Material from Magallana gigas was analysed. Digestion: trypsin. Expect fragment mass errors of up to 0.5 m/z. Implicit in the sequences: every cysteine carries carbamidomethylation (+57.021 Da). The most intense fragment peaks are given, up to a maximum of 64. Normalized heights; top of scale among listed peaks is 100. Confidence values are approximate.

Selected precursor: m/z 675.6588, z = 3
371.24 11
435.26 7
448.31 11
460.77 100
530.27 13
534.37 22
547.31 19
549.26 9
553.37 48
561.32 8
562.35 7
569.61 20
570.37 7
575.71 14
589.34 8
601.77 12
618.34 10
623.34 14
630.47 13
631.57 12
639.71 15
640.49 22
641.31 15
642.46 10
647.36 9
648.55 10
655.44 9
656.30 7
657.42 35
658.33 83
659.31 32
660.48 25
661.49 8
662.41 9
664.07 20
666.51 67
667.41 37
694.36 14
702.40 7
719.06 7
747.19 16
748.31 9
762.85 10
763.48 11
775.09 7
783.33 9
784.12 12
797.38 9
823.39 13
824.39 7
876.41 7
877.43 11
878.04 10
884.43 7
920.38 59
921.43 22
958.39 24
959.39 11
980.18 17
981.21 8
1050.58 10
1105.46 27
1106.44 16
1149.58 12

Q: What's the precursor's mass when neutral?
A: (m/z − 1.00728) × 3 = 2023.955 Da.

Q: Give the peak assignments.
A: 623.34 -> y5 | 694.36 -> y6 | 823.39 -> y7 | 920.38 -> y8 | 460.77 -> y8(2+) | 534.37 -> y9(2+) | 639.71 -> y11(2+) | 719.06 -> y13(2+) | 589.34 -> b5 | 747.19 -> b7 | 958.39 -> b9 | 1105.46 -> b10 | 553.37 -> b10(2+) | 601.77 -> b11(2+) | 666.51 -> b12(2+) | 783.33 -> b14(2+) | 657.42 -> b12-H2O(2+) | 748.31 -> b7 M+1 | 824.39 -> y7 M+1 | 921.43 -> y8 M+1 | 959.39 -> b9 M+1 | 1106.44 -> b10 M+1

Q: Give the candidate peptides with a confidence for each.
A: TPNYIASPNFPEAYPSEK - near certain

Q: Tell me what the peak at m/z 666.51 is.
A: m/z: 666.51 | Ion: b12(2+) | Description: the first 12 residues (TPNYIASPNFPE), charge 2+

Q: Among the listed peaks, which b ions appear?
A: b5, b7, b9, b10, b11, b12 and b14.

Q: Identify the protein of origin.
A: Deleted in malignant brain tumors 1 protein (A0A8W8MSM1), residues 24 to 41; the same sequence is also encoded elsewhere (other genes: 1).